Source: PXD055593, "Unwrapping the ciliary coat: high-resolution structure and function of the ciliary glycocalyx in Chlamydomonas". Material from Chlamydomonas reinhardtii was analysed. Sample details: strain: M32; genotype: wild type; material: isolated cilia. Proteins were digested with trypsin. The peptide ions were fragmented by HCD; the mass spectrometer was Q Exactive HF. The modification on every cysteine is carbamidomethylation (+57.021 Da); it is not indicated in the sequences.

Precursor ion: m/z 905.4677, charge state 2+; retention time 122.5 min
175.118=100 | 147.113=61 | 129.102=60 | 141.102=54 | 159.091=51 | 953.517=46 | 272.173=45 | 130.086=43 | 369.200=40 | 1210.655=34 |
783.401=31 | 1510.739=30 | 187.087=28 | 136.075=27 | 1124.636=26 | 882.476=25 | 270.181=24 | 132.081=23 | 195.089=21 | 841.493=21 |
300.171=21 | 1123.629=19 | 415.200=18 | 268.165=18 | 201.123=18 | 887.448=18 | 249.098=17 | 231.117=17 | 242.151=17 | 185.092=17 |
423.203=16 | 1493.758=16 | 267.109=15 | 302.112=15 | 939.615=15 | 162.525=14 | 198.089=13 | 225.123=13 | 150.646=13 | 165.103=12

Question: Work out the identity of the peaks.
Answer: 175.12 = y1 +R; 369.20 = y3 +GH; 783.40 = y7; 882.48 = y8 +V; 953.52 = y9 +A; 1123.63 = y11 +GL; 1210.66 = y12 +S; 1510.74 = y15 +DAN; 300.17 = b2 +LW; 415.20 = b3 +D; 1493.76 = y15-17; 272.17 = a2; 195.09 = int GH; 242.15 = int GLA; 302.11 = int WD; 159.09 = W immonium; 1124.64 = y11 iso1

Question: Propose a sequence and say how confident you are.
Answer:
1. LWDANSGLAVATLEGHR - secure, 99%

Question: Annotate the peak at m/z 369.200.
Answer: That peak, m/z 369.200, is y3: the last 3 residues (GHR), charge 1+.